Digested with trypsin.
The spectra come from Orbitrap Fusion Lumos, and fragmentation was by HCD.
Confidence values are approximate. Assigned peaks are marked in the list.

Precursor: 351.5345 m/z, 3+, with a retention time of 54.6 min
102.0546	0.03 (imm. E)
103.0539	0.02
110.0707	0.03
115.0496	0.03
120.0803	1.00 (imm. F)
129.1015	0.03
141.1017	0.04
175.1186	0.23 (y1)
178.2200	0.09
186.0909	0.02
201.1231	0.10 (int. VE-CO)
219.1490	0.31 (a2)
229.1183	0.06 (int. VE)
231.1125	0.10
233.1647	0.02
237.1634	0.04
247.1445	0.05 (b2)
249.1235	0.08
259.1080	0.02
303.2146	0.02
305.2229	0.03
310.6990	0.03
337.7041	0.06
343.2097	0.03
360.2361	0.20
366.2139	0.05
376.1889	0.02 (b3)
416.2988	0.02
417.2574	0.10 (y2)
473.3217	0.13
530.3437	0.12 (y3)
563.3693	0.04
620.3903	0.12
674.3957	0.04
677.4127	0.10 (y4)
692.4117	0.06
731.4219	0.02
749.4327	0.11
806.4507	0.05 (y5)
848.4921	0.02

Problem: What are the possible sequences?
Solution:
#1 FVEFLK[+114.0429]R (0.99)

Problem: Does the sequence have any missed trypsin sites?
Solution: No site was missed.

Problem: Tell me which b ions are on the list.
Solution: b2 and b3.

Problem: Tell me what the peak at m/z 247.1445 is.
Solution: The ion b2 accounts for m/z 247.1445: the first 2 residues (FV), charge 1+.

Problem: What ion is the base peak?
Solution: m/z 120.0803 is due to imm. F, that is, the immonium ion of phenylalanine.